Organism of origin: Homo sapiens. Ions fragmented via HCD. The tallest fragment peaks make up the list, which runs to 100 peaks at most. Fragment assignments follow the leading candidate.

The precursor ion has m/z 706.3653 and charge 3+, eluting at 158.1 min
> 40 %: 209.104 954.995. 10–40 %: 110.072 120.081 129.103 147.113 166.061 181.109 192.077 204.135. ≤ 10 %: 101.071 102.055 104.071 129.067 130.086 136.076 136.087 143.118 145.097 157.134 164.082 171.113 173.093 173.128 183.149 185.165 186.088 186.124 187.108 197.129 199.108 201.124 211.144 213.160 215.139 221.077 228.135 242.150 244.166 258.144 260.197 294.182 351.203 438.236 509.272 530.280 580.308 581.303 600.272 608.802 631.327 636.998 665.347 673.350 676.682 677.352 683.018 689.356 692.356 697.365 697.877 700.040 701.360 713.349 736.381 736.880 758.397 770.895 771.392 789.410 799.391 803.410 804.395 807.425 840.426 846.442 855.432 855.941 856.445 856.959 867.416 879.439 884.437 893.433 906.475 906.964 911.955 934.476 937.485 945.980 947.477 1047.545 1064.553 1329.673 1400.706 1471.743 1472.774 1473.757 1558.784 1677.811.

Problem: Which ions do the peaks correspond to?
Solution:
- imm. E, 102.055
- imm. H, 110.072
- imm. F, 120.081
- y1-H2O, 129.103
- y1-NH3, 130.086
- y1, 147.113
- internal-PT-CO, 171.113
- internal-LS-CO, 173.128
- a2, 181.109
- internal-AN, 186.088
- y2-H2O, 186.124
- y2-NH3, 187.108
- internal-TL-H2O, 197.129
- internal-PT, 199.108
- internal-LS, 201.124
- y2, 204.135
- b2, 209.104
- internal-TL, 215.139
- internal-NL, 228.135
- y3, 351.203
- y4, 438.236
- y5, 509.272
- y6, 580.308
- y18+++, 636.998
- b16++, 840.426
- y16++, 855.941
- y16++ M+1, 856.445
- y17++, 906.475
- y18++, 954.995

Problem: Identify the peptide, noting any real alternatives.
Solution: AHPTLSEAFREANLAASFGK - very high